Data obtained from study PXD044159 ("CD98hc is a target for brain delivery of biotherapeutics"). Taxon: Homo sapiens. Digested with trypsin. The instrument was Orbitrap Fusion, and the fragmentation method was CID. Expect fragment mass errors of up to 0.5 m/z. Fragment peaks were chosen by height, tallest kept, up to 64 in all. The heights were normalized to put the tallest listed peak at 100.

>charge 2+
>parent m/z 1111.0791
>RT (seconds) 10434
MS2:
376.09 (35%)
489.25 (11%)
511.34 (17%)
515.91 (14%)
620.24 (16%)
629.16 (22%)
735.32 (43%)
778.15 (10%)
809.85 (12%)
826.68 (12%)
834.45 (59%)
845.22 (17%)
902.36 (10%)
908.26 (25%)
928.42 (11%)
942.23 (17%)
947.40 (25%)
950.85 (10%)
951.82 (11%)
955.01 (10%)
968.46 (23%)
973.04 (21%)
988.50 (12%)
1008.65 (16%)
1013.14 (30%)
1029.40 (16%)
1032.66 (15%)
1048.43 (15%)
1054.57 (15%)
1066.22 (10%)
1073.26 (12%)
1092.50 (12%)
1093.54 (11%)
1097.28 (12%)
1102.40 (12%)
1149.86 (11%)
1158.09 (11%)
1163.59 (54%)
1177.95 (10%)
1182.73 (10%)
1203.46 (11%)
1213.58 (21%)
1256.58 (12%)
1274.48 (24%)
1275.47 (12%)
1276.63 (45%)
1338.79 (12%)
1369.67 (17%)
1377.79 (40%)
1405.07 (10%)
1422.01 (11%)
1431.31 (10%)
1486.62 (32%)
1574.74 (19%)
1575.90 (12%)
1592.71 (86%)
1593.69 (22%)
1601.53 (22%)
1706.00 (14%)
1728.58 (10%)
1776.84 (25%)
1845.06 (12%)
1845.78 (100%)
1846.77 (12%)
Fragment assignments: 376.09 y1, 489.25 y2, 620.24 y3, 735.32 y4, 834.45 y5, 947.40 y6, 1048.43 y7, 1163.59 y8, 1276.63 y9, 1377.79 y10, 1592.71 y12, 1706.00 y13, 1776.84 y14, 629.16 b6, 1274.48 b12, 1486.62 b14, 1601.53 b15, 1845.78 b17, 1574.74 y12-H2O, 1275.47 b12 isotope, 1575.90 y12-H2O isotope, 1593.69 y12 isotope, 1846.77 b17 isotope
Putative peptide: DAEEAISQTIDTIVDMIK[TMT6plex] (firm, 99%)
Mods: a TMT 6/10/11-plex tag on K18
Molecular formula: C92[13C]4H162N21[15N]O35S
Precursor error: +1.7 ppm
Share of listed intensity explained: 57%
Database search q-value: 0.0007
From protein: Collagen alpha-1(VI) chain (COL6A1, P12109)
Protein's organism: Homo sapiens